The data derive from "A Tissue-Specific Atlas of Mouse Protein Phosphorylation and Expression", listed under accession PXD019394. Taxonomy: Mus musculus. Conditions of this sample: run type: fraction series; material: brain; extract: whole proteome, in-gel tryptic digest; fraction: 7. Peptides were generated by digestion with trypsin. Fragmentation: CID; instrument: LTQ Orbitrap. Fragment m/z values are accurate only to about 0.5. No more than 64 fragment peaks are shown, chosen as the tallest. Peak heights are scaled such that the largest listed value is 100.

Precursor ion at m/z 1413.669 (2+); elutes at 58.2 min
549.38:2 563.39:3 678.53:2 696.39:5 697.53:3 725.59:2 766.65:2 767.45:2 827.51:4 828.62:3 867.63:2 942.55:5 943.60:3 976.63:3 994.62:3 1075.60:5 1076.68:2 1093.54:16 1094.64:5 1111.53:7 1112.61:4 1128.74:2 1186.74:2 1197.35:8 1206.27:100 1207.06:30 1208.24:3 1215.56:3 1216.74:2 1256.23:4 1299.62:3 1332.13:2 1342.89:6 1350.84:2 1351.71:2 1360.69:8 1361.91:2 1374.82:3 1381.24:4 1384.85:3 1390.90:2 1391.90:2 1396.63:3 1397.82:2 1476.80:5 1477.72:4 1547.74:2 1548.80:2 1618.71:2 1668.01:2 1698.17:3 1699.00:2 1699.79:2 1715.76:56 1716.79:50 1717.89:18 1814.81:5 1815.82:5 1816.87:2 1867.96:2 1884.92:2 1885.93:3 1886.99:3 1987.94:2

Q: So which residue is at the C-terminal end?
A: Arginine, symbol R.

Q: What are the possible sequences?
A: AASSVPETPTAVPAASSSSWDTYYQPR [0.99]

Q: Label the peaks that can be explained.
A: y(4) 563.39; y(6) +TY 827.51; y(7) +D 942.55; y(8) +W 1128.74; y(9) +S 1215.56; y(12) +SSS 1476.80; y(13) +A 1547.74; y(15) +PA 1715.76; y(16) +V 1814.81; y(22)(2+) 1206.27; y(25)(2+) +SSV 1342.89; b(15) 1350.84; b(20) 1884.92; b(11)-H2O 994.62; b(12)-H2O 1093.54; b(12)-H2O isotope 1094.64; y(9) isotope 1216.74; b(15) isotope 1351.71; y(12) isotope 1477.72; y(13) isotope 1548.80; y(15) isotope 1716.79; y(16) isotope 1815.82

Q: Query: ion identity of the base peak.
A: The ion y(22)(2+) accounts for m/z 1206.27: the last 22 residues (PETPTAVPAASSSSWDTYYQPR), charge 2+.

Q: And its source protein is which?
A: Phosphatidylserine lipase ABHD16A (Abhd16a, Q9Z1Q2), residues 25 to 51.